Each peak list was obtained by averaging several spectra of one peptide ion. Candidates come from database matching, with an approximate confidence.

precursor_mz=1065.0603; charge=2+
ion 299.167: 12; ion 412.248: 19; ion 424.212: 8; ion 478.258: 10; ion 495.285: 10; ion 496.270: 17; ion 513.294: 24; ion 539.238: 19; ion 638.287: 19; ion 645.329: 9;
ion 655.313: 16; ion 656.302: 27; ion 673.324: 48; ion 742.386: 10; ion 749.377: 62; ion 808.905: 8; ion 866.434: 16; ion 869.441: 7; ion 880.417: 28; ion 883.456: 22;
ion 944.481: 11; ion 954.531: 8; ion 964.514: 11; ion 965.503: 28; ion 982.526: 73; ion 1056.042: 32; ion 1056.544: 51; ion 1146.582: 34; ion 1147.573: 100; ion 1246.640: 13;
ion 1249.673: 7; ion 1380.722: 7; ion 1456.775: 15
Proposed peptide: QIGITC[+57.0215]PIVPGIMPIN[+0.9840]NYK
Probability correct: 90%
Competing matches: QIGITC[+57.0215]PIVPGIMPINN[+0.9840]YK (prob. 10%)
Modifications: carbamidomethylation on C6 and deamidation on N16
Calculated monoisotopic mass: 2128.1061 Da
Bond coverage: 11 of 18
Source protein: Methylenetetrahydrofolate reductase (NADH) 1 (Q9SE94)
Position in protein: 210-228
Residues whose order the peaks leave open: Q1-I2, P7-I8, P10-I12, P14-I15, N17-K19
Labelled peaks for the leading candidate:
1147.573: y10+
982.526: b9+
749.377: y6+
1056.544: p-NH3++
673.324: b6+
1056.042: p-H2O++
880.417: y7+
965.503: b9-NH3+
656.302: b6-NH3+
513.294: b5+
883.456: b8+
412.248: b4+
539.238: y4+
496.270: b5-NH3+
655.313: b6-H2O+
866.434: b8-NH3+
1456.775: y13+
1246.640: y11+
299.167: b3+
964.514: b9-H2O+
944.481: y17++
495.285: b5-H2O+
645.329: a6+
808.905: y14++
424.212: y3+
954.531: a9+
1249.673: b12+
1380.722: b13+

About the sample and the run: This sample is of Zea mays origin. The technique used to fragment the peptides was CID.